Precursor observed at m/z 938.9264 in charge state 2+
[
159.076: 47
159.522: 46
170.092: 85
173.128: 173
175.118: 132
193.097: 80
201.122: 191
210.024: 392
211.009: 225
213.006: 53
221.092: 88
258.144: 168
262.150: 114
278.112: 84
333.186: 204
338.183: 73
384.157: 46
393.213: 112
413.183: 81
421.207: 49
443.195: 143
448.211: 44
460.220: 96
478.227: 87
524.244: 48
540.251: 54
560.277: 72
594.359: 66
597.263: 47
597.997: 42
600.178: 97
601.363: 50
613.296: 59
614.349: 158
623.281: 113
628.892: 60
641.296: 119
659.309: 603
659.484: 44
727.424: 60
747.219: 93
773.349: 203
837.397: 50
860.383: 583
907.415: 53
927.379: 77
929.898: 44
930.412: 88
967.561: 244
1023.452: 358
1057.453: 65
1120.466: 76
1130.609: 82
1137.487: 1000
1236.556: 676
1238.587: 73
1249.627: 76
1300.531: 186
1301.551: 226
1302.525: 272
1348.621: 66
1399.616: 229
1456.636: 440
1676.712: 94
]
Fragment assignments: y1 175.118, y2 262.150, y3 333.186, y4 448.211, y6 659.309, y7 773.349, y8 860.383, y9 1023.452, y10 1137.487, y11 1236.556, y12 1399.616, y13 1456.636, y15 1676.712, b2 201.122, b3 258.144, b4 421.207, b5 478.227, b6 641.296, y10-NH3 1120.466, b5-H2O 460.220, b6-H2O 623.281, a2 173.128, a4 393.213, a6 613.296, parent-NH3^2 930.412, AS internal 159.076, GY-CO internal 193.097, GY internal 221.092, NY internal 278.112, YGY internal 384.157
Proposed sequence: SLGYGYVNYSNPNDASR 99%
PTMs: none | Theoretical neutral mass: 1875.8388 Da | Precursor error: -0.3 ppm | Matched intensity: 64% | Bond coverage: 14 of 16 | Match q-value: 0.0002 | Observed mass: 1875.838 Da | Order not shown by the fragments: S1-L2, P12-N13

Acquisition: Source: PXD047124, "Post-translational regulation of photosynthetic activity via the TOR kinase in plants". Sample origin: Nicotiana benthamiana. Conditions of this sample: material: leaf; treatment: biotin labelling; time: 2 h; extract: streptavidin enrichment of biotinylated proteins. Protease: trypsin. Spectra from Q Exactive, fragmentation method HCD.